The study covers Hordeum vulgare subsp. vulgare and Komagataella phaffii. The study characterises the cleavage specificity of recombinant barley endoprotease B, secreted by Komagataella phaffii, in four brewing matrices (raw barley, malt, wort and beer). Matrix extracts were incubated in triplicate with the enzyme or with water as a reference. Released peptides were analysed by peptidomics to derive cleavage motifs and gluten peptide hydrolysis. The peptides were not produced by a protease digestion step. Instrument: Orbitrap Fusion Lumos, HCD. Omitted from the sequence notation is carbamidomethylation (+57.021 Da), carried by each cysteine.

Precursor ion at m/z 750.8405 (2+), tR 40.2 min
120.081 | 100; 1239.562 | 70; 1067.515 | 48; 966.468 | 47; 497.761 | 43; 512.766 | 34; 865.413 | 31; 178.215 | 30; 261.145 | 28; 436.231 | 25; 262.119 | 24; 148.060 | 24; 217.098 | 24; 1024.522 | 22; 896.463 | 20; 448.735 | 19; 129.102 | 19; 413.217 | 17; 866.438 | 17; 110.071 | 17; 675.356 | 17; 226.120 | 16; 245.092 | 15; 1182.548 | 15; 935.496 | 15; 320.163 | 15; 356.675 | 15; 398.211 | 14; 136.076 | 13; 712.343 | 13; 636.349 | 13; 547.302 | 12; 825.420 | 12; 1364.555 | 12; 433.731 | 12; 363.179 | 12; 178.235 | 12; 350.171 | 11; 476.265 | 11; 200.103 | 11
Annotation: 436.231 y3 +RNF, 636.349 y5 +TV, 865.413 y7 +DN, 966.468 y8 +T, 1067.515 y9 +T, 1182.548 y10 +D, 1239.562 y11 +G, 262.119 b2 +FN, 245.092 b2-NH3, 120.081 imm. F
Candidates, best first: {"FNGDTTDNTVRNF": "high, 99%"}
PTMs: none; Elemental formula: C63H93N19O24; Precursor error: +1.6 ppm; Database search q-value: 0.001; Precursor neutral mass: 1499.666 Da; Residues the ladder does not order: F1-N2, D7-N8, T9-V10, R11-F13